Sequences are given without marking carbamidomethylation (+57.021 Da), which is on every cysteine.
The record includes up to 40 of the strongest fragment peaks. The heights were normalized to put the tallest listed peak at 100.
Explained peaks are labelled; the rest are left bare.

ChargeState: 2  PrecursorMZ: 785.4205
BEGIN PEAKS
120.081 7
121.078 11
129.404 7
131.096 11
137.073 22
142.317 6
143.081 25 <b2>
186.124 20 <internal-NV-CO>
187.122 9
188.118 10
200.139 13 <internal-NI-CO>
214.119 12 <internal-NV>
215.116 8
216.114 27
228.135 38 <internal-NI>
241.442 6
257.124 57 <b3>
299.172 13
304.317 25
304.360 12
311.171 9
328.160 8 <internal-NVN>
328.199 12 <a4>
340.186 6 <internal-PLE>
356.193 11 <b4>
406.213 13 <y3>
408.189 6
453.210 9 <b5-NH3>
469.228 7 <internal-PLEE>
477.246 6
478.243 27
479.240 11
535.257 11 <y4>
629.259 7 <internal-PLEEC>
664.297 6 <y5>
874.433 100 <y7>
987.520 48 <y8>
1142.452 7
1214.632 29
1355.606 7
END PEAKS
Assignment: AANVNILPLEECVK
Certainty: firm
Other candidates: -
Mass error: +2.0 ppm | Share of listed intensity explained: 59% | Bonds covered: 8 of 13 | Protein match: trypsin (A0A1S4HDP3) | Position in protein: 172-185 | Neutral mass: 1568.826 Da | Residues whose order the peaks leave open: N5-I6, P8-L9, C12-K14

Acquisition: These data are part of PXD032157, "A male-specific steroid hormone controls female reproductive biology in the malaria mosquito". The sample analysed here came from Anopheles gambiae str. PEST. Sample details: material: female atrium (lower reproductive tract); treatment: mated to unlabelled male; time: 24 hours post-mating; extract: pellet (insoluble fraction). The sample was digested using trypsin. These are HCD spectra acquired on Q Exactive HF.